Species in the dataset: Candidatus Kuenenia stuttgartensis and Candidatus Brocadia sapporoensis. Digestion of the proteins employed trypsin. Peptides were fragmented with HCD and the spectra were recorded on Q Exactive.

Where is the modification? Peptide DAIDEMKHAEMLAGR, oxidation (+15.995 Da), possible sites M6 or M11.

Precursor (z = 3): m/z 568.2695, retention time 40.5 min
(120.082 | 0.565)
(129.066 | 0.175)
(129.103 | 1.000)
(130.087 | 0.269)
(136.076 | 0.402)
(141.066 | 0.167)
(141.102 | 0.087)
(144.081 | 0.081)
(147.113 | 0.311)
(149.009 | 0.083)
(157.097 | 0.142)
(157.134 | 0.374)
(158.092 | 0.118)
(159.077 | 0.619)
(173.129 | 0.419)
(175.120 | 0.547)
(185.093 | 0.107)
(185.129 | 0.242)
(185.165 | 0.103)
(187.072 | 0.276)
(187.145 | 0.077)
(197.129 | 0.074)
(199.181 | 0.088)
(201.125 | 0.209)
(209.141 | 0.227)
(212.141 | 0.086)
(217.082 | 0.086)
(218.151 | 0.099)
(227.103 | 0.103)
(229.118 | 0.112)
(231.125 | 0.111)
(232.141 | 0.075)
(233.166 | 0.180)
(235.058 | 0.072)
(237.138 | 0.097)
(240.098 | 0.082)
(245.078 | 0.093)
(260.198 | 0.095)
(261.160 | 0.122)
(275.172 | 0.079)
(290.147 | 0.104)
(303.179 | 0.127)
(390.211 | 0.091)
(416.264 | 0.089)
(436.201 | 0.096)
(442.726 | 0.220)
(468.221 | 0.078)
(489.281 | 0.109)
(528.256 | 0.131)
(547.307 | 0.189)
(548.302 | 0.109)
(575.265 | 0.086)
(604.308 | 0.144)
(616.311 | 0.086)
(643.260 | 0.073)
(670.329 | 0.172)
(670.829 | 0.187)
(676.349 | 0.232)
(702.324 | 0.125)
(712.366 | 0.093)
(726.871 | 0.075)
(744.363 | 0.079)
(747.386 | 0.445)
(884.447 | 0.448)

ion(s): y6+ at 676.349, y7+ at 747.386 and y8+ at 884.447 | fits: M6 | does not fit: M11. The peptide is DAIDEM(ox)KHAEMLAGR, with the modification on M6.

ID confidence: high, 99%
Annotation: 158.092 y1-NH3+, 159.077 a2+, 175.120 y1+, 187.072 b2+, 232.141 y2+, 303.179 y3+, 416.264 y4+, 442.726 y8++, 547.307 y5+, 670.329 y12-CH4SO++, 670.829 y12-CH4SO++ isotope, 676.349 y6+, 702.324 y12++, 747.386 y7+, 884.447 y8+